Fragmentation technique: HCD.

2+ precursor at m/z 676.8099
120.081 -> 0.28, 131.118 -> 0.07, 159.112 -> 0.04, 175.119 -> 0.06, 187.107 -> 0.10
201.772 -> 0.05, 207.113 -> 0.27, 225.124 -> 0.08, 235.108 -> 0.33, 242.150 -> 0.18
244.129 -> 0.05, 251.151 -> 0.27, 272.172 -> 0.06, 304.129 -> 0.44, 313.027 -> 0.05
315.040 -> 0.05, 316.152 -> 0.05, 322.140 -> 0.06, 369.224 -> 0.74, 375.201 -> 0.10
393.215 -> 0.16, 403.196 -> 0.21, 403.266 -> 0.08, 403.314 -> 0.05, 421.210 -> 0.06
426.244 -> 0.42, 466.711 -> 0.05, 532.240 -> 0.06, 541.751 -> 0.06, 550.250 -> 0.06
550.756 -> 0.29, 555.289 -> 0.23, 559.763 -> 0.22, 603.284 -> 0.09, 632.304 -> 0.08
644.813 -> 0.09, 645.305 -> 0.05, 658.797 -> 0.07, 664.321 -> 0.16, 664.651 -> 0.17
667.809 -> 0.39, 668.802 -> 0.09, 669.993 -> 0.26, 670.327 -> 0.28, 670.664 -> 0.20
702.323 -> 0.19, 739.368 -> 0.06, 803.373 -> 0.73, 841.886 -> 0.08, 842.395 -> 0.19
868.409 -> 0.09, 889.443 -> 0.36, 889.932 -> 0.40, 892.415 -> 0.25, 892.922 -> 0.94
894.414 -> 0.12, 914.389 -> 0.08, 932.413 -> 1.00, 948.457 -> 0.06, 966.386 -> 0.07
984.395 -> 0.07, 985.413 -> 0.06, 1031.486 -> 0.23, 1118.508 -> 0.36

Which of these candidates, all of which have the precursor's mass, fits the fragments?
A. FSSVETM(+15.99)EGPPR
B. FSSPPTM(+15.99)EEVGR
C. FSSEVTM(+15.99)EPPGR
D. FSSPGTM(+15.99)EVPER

Answer: A

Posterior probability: 99%
Peak assignments:
120.081	imm(F)
159.112	SV-28 internal
175.119	y1
187.107	SV internal
207.113	a2
235.108	b2
272.172	y2
304.129	b3-18
316.152	SVE internal
322.140	b3
369.224	y3
393.215	a4
403.196	b4-18
421.210	b4
426.244	y4
466.711	y8(2+)
532.240	b5-18
550.250	b5
550.756	y10-18(2+)
555.289	y5
559.763	y10(2+)
644.813	prec-64(2+)
667.809	prec-18(2+)
702.323	y6
739.368	y7-64
803.373	y7
932.413	y8
966.386	b9-18
984.395	b9
1031.486	y9
1118.508	y10